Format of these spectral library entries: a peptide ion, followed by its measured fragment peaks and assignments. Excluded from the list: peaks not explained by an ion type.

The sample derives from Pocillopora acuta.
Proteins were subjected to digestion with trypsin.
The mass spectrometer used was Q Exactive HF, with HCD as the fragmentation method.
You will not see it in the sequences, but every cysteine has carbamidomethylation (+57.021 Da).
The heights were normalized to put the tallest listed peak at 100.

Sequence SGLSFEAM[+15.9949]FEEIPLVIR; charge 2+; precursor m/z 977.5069
175.119 36 y1
258.145 17 b3
288.203 20 y2
327.167 14 b4-18
597.408 100 y5
710.491 22 y6
839.536 27 y7
968.586 41 y8
1115.651 55 y9
1198.691 27 y10-64
1262.681 28 y10
1269.717 39 y11-64
1333.717 31 y11
1398.765 26 y12-64
1462.762 23 y12
Chance of being right: 0.99

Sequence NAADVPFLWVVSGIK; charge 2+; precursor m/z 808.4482
120.081 57 F immonium
129.102 12 y1-18
147.113 8 y1
158.092 26 a2
186.087 40 b2
217.133 4 internal-PF-28
240.097 5 b3-17
245.129 7 internal-PF
257.124 17 b3
258.107 8 internal-AAD
355.123 11 b4-17
358.214 12 internal-PFL
372.151 55 b4
404.249 9 y4
443.224 6 a5
471.220 8 b5
503.319 12 y5
544.292 11 internal-PFLW
573.338 4 y10^2
602.390 9 y6
643.363 14 internal-PFLWV
742.430 8 internal-PFLWVV
788.472 14 y7
901.554 8 y8
1048.620 6 y9
1145.672 100 y10
1244.741 8 y11
1359.765 11 y12
1430.805 7 y13
Chance of being right: 0.99

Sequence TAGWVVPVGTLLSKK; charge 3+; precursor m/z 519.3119
129.102 72 y1-18
130.086 19 y1-17
145.097 78 a2
147.113 31 y1
159.092 28 W immonium
173.092 37 b2
230.114 10 b3
343.176 49 internal-GWV
388.196 11 a4
416.194 12 b4
471.803 48 y9^2
497.247 10 b5-18
515.260 14 b5
614.330 10 b6
746.478 40 y7
845.550 13 y8
942.599 100 y9
1041.670 14 y10
Chance of being right: 0.99

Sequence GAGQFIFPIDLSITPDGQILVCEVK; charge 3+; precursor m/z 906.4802
201.123 16 internal-LS
211.145 9 internal-PI
213.087 9 internal-PD
314.143 9 b4
326.171 23 internal-PID
398.166 16 internal-PDGQ
439.256 13 internal-PIDL
444.188 7 b5-17
461.213 12 b5
473.243 9 internal-FPID
511.253 10 internal-PDGQI
526.290 8 internal-PIDLS
535.255 30 y4
557.273 11 b6-17
574.299 15 b6
624.334 10 internal-PDGQIL
629.329 28 y11^2
634.323 23 y5
679.857 10 y12^2
693.371 7 a7
704.348 8 b7-17
721.370 15 b7
747.407 31 y6
842.483 10 y7-18
860.490 17 y7
931.493 8 b9
1028.532 29 b10-18
1045.572 22 y9
1159.610 7 b11
1160.601 20 y10
1228.641 13 b12-18
1246.641 9 b12
1257.651 100 y11
1358.704 30 y12
1558.800 7 y14
Chance of being right: 0.99

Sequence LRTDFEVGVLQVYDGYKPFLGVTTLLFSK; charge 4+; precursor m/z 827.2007
228.134 4 internal-QV
234.144 13 y2
242.150 25 internal-LQ
245.128 5 internal-PF
279.097 4 internal-YD
292.163 5 internal-YK
336.119 14 internal-YDG
341.219 6 internal-VLQ
358.214 4 internal-PFL
381.214 21 y3
435.184 4 internal-VYDG
459.737 16 b8^2
486.270 5 b4
494.297 13 y4
499.179 7 internal-YDGY
509.272 14 b9^2
514.300 4 internal-PFLGV
565.812 5 b10^2
607.382 7 y5
629.843 6 b11^2
633.337 6 b5
679.377 6 b12^2
708.436 10 y6
725.938 9 y13^2
762.378 34 b6
809.480 22 y7
833.452 4 a7
835.979 10 y15^2
861.445 21 b7
893.493 15 y16^2
908.540 4 y8
918.467 92 b8
965.566 27 y9
975.024 45 y17^2
989.541 25 a9
1017.536 100 b9
1024.556 25 y18^2
1078.652 9 y10
1080.075 16 y19-17^2
1088.588 13 y19^2
1102.620 9 a10
1130.619 32 b10
1225.726 4 y11
1258.679 28 b11
1322.772 71 y12
1357.756 7 b12
1450.858 6 y13
Chance of being right: 0.99